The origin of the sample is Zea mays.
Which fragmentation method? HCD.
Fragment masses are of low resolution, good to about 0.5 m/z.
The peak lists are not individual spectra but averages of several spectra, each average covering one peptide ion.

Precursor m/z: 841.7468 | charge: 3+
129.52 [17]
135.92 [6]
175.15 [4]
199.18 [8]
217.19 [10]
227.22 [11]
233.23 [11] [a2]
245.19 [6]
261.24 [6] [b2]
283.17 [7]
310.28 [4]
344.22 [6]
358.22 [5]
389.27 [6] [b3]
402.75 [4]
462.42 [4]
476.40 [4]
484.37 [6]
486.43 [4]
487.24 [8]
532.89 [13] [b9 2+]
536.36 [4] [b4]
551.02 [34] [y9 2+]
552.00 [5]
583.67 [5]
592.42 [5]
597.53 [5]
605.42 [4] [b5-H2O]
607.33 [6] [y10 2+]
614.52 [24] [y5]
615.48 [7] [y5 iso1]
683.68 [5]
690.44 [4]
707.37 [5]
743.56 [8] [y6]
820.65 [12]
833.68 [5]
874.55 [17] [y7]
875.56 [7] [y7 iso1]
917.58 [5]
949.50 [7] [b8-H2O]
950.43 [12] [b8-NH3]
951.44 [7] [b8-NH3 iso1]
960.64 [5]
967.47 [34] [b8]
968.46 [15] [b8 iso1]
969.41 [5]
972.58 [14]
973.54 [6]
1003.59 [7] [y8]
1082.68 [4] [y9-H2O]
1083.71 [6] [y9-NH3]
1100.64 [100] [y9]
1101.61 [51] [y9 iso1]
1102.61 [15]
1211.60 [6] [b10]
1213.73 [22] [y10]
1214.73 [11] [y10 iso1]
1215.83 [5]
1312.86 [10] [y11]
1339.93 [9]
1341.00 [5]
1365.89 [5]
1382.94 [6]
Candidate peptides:
#1 FLQM(ox)SDDNPFVIPEMEPTLRK | 99%
Chemical formula: C112H175N27O35S2 | Theoretical neutral mass: 2522.2185 Da | Bonds covered: 12 of 20 | Stretches of unproven order: F1-L2, S5-N8, P17-K21